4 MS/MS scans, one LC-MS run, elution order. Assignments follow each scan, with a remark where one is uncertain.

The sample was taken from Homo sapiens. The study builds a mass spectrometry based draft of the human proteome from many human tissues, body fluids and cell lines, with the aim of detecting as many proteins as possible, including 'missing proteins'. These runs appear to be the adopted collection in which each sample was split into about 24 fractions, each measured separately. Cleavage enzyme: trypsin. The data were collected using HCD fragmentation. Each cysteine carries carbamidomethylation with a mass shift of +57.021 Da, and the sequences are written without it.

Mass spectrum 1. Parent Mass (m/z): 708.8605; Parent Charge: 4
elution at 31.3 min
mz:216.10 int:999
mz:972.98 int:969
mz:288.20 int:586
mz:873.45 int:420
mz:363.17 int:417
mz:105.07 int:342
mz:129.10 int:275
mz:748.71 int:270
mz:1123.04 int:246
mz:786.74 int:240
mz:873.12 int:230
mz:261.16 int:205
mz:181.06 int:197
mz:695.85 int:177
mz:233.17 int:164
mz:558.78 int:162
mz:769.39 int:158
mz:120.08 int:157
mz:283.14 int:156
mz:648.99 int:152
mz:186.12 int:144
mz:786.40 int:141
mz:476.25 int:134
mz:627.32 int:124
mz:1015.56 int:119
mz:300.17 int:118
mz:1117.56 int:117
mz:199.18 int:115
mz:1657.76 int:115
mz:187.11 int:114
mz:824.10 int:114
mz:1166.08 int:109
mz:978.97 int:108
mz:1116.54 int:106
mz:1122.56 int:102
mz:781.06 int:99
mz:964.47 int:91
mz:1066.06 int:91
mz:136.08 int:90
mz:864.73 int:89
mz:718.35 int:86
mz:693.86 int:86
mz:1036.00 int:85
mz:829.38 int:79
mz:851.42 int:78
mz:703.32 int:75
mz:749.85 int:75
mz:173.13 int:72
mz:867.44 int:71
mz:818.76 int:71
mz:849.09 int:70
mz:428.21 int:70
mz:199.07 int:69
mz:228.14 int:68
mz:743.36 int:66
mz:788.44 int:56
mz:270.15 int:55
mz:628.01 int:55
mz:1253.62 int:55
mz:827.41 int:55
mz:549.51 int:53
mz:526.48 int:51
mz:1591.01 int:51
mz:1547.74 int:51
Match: SQFLINGKPFYFHGVNKHEDADIR
Estimated probability: 0.90
Could also be: none
Assigned peaks:
mz:216.10 int:999 (b2)
mz:972.98 int:969 (y16++)
mz:288.20 int:586 (y2)
mz:873.45 int:420 (y22+++ M+1)
mz:363.17 int:417 (b3)
mz:105.07 int:342 (unassigned)
mz:129.10 int:275 (unassigned)
mz:748.71 int:270 (b19+++)
mz:1123.04 int:246 (unassigned)
mz:786.74 int:240 (y20+++ M+1)
mz:873.12 int:230 (y22+++)
mz:261.16 int:205 (int FL)
mz:181.06 int:197 (unassigned)
mz:695.85 int:177 (y12++)
mz:233.17 int:164 (int FL-CO)
mz:558.78 int:162 (unassigned)
mz:769.39 int:158 (y13++)
mz:120.08 int:157 (Imm-F)
mz:283.14 int:156 (unassigned)
mz:648.99 int:152 (y16+++)
mz:186.12 int:144 (int GK)
mz:786.40 int:141 (y20+++)
mz:476.25 int:134 (b4)
mz:627.32 int:124 (y11++)
mz:1015.56 int:119 (unassigned)
mz:300.17 int:118 (int NGK)
mz:1117.56 int:117 (unassigned)
mz:199.18 int:115 (unassigned)
mz:1657.76 int:115 (unassigned)
mz:187.11 int:114 (unassigned)
mz:824.10 int:114 (y21+++)
mz:1166.08 int:109 (unassigned)
mz:978.97 int:108 (unassigned)
mz:1116.54 int:106 (unassigned)
mz:1122.56 int:102 (b19++)
mz:781.06 int:99 (unassigned)
mz:964.47 int:91 (y16-NH3++)
mz:1066.06 int:91 (unassigned)
mz:136.08 int:90 (Imm-Y)
mz:864.73 int:89 (unassigned)
mz:718.35 int:86 (y6)
mz:693.86 int:86 (unassigned)
mz:1036.00 int:85 (unassigned)
mz:829.38 int:79 (unassigned)
mz:851.42 int:78 (unassigned)
mz:703.32 int:75 (unassigned)
mz:749.85 int:75 (unassigned)
mz:173.13 int:72 (unassigned)
mz:867.44 int:71 (unassigned)
mz:818.76 int:71 (unassigned)
mz:849.09 int:70 (b22+++)
mz:428.21 int:70 (y7++)
mz:199.07 int:69 (b2-NH3)
mz:228.14 int:68 (int IN)
mz:743.36 int:66 (b7-NH3)
mz:788.44 int:56 (unassigned)
mz:270.15 int:55 (unassigned)
mz:628.01 int:55 (unassigned)
mz:1253.62 int:55 (y11)
mz:827.41 int:55 (unassigned)
mz:549.51 int:53 (unassigned)
mz:526.48 int:51 (unassigned)
mz:1591.01 int:51 (unassigned)
mz:1547.74 int:51 (unassigned)

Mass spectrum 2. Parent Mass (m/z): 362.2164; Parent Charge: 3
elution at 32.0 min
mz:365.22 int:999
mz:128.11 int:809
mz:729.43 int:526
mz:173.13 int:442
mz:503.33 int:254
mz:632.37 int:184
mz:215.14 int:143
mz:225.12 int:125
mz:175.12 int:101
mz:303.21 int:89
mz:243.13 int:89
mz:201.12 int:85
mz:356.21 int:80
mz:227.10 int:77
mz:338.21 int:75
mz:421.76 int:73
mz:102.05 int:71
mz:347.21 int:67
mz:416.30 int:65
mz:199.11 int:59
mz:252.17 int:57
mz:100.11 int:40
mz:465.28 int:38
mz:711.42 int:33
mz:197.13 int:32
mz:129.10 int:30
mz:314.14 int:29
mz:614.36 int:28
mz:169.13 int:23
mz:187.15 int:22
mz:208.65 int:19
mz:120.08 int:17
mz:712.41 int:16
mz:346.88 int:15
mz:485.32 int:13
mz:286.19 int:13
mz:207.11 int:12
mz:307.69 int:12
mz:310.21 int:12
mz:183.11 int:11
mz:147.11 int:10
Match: (ac)-ISLPESLKR
Estimated probability: 0.99
Could also be: none
Assigned peaks:
mz:365.22 int:999 (y6++)
mz:128.11 int:809 (a1)
mz:729.43 int:526 (y6)
mz:173.13 int:442 (int SL-CO)
mz:503.33 int:254 (y4)
mz:632.37 int:184 (y5)
mz:215.14 int:143 (a2)
mz:225.12 int:125 (b2-H2O)
mz:175.12 int:101 (y1)
mz:303.21 int:89 (y2)
mz:243.13 int:89 (b2)
mz:201.12 int:85 (int SL)
mz:356.21 int:80 (unassigned)
mz:227.10 int:77 (int PE)
mz:338.21 int:75 (b3-H2O)
mz:421.76 int:73 (y7++)
mz:102.05 int:71 (Imm-E)
mz:347.21 int:67 (unassigned)
mz:416.30 int:65 (y3)
mz:199.11 int:59 (int PE-CO)
mz:252.17 int:57 (y4++)
mz:100.11 int:40 (unassigned)
mz:465.28 int:38 (y8++)
mz:711.42 int:33 (y6-H2O)
mz:197.13 int:32 (unassigned)
mz:129.10 int:30 (unassigned)
mz:314.14 int:29 (int PES)
mz:614.36 int:28 (y5-H2O)
mz:169.13 int:23 (unassigned)
mz:187.15 int:22 (unassigned)
mz:208.65 int:19 (y3++)
mz:120.08 int:17 (unassigned)
mz:712.41 int:16 (y6-NH3)
mz:346.88 int:15 (unassigned)
mz:485.32 int:13 (y4-H2O)
mz:286.19 int:13 (y2-NH3)
mz:207.11 int:12 (unassigned)
mz:307.69 int:12 (y5-H2O++)
mz:310.21 int:12 (unassigned)
mz:183.11 int:11 (int SL-H2O)
mz:147.11 int:10 (unassigned)

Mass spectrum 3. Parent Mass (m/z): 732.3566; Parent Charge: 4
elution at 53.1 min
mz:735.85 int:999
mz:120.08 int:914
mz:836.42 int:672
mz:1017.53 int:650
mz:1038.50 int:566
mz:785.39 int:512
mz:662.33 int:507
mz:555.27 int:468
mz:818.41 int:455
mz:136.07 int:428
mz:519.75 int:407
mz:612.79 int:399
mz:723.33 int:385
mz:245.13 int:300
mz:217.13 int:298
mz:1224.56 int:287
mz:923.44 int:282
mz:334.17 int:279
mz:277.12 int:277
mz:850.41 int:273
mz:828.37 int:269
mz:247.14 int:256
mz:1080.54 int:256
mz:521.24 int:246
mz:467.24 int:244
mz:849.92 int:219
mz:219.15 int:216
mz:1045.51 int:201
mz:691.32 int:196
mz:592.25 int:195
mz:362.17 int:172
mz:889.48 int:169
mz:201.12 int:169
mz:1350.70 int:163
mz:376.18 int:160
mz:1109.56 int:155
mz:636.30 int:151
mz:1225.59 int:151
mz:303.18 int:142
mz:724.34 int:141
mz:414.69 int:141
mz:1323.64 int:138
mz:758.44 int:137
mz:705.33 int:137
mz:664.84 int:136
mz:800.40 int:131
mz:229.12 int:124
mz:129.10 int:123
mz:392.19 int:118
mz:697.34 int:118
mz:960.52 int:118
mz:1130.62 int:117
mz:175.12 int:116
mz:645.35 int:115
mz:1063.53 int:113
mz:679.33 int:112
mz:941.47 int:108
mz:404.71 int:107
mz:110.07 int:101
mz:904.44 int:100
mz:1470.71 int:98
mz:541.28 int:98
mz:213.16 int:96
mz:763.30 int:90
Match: QIHEGASLPFFEVFVDAPLHVCEQR as its M+1 isotope
Estimated probability: 0.90
Could also be: none
Assigned peaks:
mz:735.85 int:999 (y12++)
mz:120.08 int:914 (Imm-F)
mz:836.42 int:672 (b8)
mz:1017.53 int:650 (unassigned)
mz:1038.50 int:566 (y8)
mz:785.39 int:512 (y13++)
mz:662.33 int:507 (y11++)
mz:555.27 int:468 (y9++)
mz:818.41 int:455 (b8-H2O)
mz:136.07 int:428 (unassigned)
mz:519.75 int:407 (y8++)
mz:612.79 int:399 (y10++)
mz:723.33 int:385 (b7)
mz:245.13 int:300 (int PF)
mz:217.13 int:298 (int PF-CO)
mz:1224.56 int:287 (y10)
mz:923.44 int:282 (y15++)
mz:334.17 int:279 (unassigned)
mz:277.12 int:277 (int FE)
mz:850.41 int:273 (unassigned)
mz:828.37 int:269 (y6)
mz:247.14 int:256 (int VF)
mz:1080.54 int:256 (b10)
mz:521.24 int:246 (unassigned)
mz:467.24 int:244 (b9++)
mz:849.92 int:219 (y14++)
mz:219.15 int:216 (int VF-CO)
mz:1045.51 int:201 (y17++)
mz:691.32 int:196 (y5)
mz:592.25 int:195 (y4)
mz:362.17 int:172 (b7++)
mz:889.48 int:169 (unassigned)
mz:201.12 int:169 (int SL)
mz:1350.70 int:163 (unassigned)
mz:376.18 int:160 (int FEV)
mz:1109.56 int:155 (y9)
mz:636.30 int:151 (b6)
mz:1225.59 int:151 (unassigned)
mz:303.18 int:142 (y2)
mz:724.34 int:141 (unassigned)
mz:414.69 int:141 (y6++)
mz:1323.64 int:138 (y11)
mz:758.44 int:137 (unassigned)
mz:705.33 int:137 (b7-H2O)
mz:664.84 int:136 (unassigned)
mz:800.40 int:131 (unassigned)
mz:229.12 int:124 (int EV)
mz:129.10 int:123 (unassigned)
mz:392.19 int:118 (int PFF)
mz:697.34 int:118 (y17+++)
mz:960.52 int:118 (unassigned)
mz:1130.62 int:117 (unassigned)
mz:175.12 int:116 (y1)
mz:645.35 int:115 (unassigned)
mz:1063.53 int:113 (b10-NH3)
mz:679.33 int:112 (unassigned)
mz:941.47 int:108 (y7)
mz:404.71 int:107 (unassigned)
mz:110.07 int:101 (Imm-H)
mz:904.44 int:100 (unassigned)
mz:1470.71 int:98 (y12)
mz:541.28 int:98 (unassigned)
mz:213.16 int:96 (unassigned)
mz:763.30 int:90 (unassigned)

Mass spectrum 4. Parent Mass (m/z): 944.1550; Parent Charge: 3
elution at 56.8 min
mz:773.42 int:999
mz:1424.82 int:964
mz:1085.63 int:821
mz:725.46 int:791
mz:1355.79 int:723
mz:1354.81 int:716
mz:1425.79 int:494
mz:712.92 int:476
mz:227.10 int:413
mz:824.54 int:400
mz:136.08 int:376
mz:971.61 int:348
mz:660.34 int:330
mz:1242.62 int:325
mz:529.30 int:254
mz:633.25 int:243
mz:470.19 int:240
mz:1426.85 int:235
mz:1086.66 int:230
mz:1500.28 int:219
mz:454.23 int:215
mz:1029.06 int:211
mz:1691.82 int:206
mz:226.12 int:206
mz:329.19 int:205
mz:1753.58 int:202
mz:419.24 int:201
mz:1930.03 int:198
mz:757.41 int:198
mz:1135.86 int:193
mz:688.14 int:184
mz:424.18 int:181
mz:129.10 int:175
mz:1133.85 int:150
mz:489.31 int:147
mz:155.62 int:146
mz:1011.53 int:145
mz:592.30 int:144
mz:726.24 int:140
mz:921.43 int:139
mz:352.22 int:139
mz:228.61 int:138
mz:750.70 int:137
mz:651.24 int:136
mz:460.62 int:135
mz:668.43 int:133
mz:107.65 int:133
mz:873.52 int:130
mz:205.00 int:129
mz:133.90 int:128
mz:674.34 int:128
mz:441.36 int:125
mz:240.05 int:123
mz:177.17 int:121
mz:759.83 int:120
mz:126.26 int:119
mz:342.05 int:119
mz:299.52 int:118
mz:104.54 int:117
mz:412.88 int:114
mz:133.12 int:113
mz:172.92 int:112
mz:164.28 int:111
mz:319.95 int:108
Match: VSDKVMIPQDEYPEINFVGLLIGPR as its M+1 isotope
Estimated probability: 0.80
Could also be: VSDKVMIPQ(deam)DEYPEINFVGLLIGPR (confidence 0.05)
Assigned peaks for the leading candidate:
mz:773.42 int:999 (b7)
mz:1424.82 int:964 (y13)
mz:1085.63 int:821 (y10)
mz:725.46 int:791 (y7)
mz:1355.79 int:723 (unassigned)
mz:1354.81 int:716 (unassigned)
mz:1425.79 int:494 (unassigned)
mz:712.92 int:476 (y13++)
mz:227.10 int:413 (int PE)
mz:824.54 int:400 (y8)
mz:136.08 int:376 (Imm-Y)
mz:971.61 int:348 (y9)
mz:660.34 int:330 (b6)
mz:1242.62 int:325 (b11)
mz:529.30 int:254 (b5)
mz:633.25 int:243 (int PQDEY)
mz:470.19 int:240 (int PQDE)
mz:1426.85 int:235 (unassigned)
mz:1086.66 int:230 (unassigned)
mz:1500.28 int:219 (unassigned)
mz:454.23 int:215 (int IPQD)
mz:1029.06 int:211 (y18++)
mz:1691.82 int:206 (unassigned)
mz:226.12 int:206 (int PQ)
mz:329.19 int:205 (y3)
mz:1753.58 int:202 (unassigned)
mz:419.24 int:201 (unassigned)
mz:1930.03 int:198 (unassigned)
mz:757.41 int:198 (unassigned)
mz:1135.86 int:193 (unassigned)
mz:688.14 int:184 (unassigned)
mz:424.18 int:181 (unassigned)
mz:129.10 int:175 (unassigned)
mz:1133.85 int:150 (unassigned)
mz:489.31 int:147 (unassigned)
mz:155.62 int:146 (unassigned)
mz:1011.53 int:145 (unassigned)
mz:592.30 int:144 (unassigned)
mz:726.24 int:140 (unassigned)
mz:921.43 int:139 (b16-NH3++)
mz:352.22 int:139 (unassigned)
mz:228.61 int:138 (unassigned)
mz:750.70 int:137 (unassigned)
mz:651.24 int:136 (unassigned)
mz:460.62 int:135 (unassigned)
mz:668.43 int:133 (unassigned)
mz:107.65 int:133 (unassigned)
mz:873.52 int:130 (unassigned)
mz:205.00 int:129 (unassigned)
mz:133.90 int:128 (unassigned)
mz:674.34 int:128 (unassigned)
mz:441.36 int:125 (unassigned)
mz:240.05 int:123 (unassigned)
mz:177.17 int:121 (unassigned)
mz:759.83 int:120 (unassigned)
mz:126.26 int:119 (unassigned)
mz:342.05 int:119 (unassigned)
mz:299.52 int:118 (unassigned)
mz:104.54 int:117 (unassigned)
mz:412.88 int:114 (unassigned)
mz:133.12 int:113 (unassigned)
mz:172.92 int:112 (unassigned)
mz:164.28 int:111 (unassigned)
mz:319.95 int:108 (unassigned)